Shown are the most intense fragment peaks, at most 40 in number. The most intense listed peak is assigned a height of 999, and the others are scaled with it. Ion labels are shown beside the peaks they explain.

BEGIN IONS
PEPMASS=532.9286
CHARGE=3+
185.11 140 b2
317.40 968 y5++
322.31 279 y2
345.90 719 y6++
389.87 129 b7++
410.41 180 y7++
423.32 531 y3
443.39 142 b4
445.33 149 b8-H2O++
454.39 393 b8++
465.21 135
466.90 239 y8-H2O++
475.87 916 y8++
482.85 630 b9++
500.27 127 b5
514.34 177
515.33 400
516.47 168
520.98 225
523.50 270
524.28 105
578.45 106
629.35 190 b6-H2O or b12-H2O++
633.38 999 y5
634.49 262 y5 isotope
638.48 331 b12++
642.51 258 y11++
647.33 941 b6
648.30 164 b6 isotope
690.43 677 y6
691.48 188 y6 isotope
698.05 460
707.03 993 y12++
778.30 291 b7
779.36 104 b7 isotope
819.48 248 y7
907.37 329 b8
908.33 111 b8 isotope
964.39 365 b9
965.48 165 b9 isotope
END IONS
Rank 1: AIEEGFMEGPLTFR 0.99
Modifications: none
Molecular formula: C72H109N17O22S
Theoretical neutral mass: 1595.7654 Da
Bonds covered: 10 of 13
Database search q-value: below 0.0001
Neutral mass: 1595.764 Da
Residues whose order the peaks leave open: A1-I2, P10-L11, F13-R14

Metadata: Sample: Magallana gigas. Experimental condition: material: gill mitochondria; extract: phosphoprotein-enriched mitochondrial proteins. Digestion of the proteins employed trypsin. Fragment m/z values are accurate only to about 0.5.